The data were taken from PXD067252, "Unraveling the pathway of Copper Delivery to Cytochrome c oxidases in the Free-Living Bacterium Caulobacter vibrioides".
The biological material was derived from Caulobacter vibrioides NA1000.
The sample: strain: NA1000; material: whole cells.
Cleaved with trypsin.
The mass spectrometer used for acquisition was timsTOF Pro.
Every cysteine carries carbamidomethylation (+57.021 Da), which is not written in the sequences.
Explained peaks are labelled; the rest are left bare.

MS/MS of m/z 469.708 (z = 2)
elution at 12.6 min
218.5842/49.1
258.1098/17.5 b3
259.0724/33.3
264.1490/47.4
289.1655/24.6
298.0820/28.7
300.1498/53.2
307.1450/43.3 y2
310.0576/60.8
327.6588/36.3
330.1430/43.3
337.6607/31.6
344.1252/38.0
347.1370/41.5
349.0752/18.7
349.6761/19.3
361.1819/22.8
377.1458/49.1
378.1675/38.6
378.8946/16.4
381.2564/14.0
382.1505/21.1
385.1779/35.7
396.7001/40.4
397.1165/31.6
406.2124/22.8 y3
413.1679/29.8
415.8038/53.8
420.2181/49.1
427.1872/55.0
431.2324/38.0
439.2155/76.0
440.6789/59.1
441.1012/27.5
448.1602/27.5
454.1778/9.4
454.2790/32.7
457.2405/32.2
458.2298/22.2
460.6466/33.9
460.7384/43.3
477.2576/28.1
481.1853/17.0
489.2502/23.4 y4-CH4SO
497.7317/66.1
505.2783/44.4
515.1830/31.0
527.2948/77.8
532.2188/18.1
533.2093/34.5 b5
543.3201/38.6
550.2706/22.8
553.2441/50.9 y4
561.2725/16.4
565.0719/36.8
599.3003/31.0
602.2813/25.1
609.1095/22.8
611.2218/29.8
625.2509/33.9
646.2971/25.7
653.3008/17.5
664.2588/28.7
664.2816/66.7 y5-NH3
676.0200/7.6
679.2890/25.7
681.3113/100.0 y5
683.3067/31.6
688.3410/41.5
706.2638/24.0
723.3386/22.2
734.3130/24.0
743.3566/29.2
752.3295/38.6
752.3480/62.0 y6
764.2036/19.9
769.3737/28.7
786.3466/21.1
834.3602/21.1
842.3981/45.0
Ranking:
1. DAAQM(ox)VCK - secure
Chemical formula: C36H63N11O14S2; Intensity explained: 15%; Protein: UrcA family protein (CCNA_03896, A0A0H3IA78); Location: 115-122; Protein's organism: Caulobacter vibrioides; Observed mass: 937.401 Da; Order not fixed by the main ion series: D1-A2, C7-K8